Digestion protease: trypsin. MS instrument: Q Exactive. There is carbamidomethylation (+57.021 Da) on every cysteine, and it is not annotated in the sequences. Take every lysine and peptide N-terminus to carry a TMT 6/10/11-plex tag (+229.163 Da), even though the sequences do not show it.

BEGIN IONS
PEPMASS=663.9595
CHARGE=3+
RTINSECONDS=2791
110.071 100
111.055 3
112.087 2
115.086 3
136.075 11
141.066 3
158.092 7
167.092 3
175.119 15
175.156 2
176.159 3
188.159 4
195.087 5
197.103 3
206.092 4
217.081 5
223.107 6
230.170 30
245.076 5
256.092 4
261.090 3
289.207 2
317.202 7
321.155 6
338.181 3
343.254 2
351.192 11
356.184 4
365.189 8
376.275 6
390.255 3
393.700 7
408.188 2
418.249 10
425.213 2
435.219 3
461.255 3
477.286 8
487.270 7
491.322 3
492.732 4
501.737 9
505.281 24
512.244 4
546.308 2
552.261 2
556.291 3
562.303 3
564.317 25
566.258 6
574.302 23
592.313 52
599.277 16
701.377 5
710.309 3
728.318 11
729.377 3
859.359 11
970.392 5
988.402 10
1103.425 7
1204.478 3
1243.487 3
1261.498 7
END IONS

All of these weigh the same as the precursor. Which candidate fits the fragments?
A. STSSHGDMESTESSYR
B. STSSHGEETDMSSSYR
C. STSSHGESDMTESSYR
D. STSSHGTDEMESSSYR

Answer: D
Counting the matched b and y ions gives 13 for A, 14 for B, 15 for C and 20 for D.

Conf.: 0.99
Peaks accounted for: 110.07 imm H; 112.09 imm R-NH3; 136.08 imm Y; 158.09 y1-NH3; 167.09 int(HG-CO); 175.12 y1; 195.09 int(HG); 217.08 int(TD); 230.17 cleaved tag; 245.08 int(DE); 261.09 int(EM); 289.21 a1; 317.20 b1; 321.16 y2-NH3; 338.18 y2; 356.18 b5-H2O^2+; 365.19 b5^2+; 390.26 a2; 393.70 b6^2+; 408.19 y3-NH3; 418.25 b2; 425.21 y3; 435.22 b7-H2O^2+; 477.29 a3; 487.27 b3-H2O; 492.73 b8-H2O^2+; 501.74 b8^2+; 505.28 b3; 512.24 y4; 564.32 a4; 566.26 b9^2+; 574.30 b4-H2O; 592.31 b4; 599.28 y5; 701.38 a5; 710.31 y6-H2O; 728.32 y6; 729.38 b5; 859.36 y7; 970.39 y8-H2O; 988.40 y8; 1103.43 y9; 1204.48 y10; 1243.49 y11-H2O; 1261.50 y11